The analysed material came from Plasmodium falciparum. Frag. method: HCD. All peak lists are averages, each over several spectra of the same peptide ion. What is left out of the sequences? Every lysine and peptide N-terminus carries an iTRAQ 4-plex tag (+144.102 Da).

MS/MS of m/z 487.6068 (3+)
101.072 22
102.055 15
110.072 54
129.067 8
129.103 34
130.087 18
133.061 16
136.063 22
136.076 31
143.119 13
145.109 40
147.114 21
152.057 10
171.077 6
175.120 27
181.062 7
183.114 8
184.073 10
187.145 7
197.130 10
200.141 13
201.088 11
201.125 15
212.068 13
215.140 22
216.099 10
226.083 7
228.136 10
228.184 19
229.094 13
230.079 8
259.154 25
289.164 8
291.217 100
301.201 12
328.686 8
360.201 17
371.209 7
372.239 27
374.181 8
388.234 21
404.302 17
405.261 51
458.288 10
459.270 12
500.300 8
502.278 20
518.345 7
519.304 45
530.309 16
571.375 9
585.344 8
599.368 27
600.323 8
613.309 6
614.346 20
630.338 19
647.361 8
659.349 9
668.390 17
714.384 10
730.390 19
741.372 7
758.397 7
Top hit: NINISQQNNK [0.99]
Modified residues: only the fixed ones | Chemical formula: C55[13C]6H105N19[15N]2O20 | Calculated monoisotopic mass: 1459.7987 Da | Matched intensity: 40% | Bonds covered: 7 of 9 | Residues whose order the peaks leave open: N3-I4, S5-Q6
Ion assignments: imm(Q) (101.07), whole tag (145.11), b1 (259.15), y1 (291.22), b2 (372.24), y2-NH3 (388.23), y2 (405.26), a3 (458.29), y3-NH3 (502.28), y3 (519.30), a4 (571.38), b4 (599.37), y4-NH3 (630.34), y4 (647.36), b5-H2O (668.39), y5-NH3 (758.40)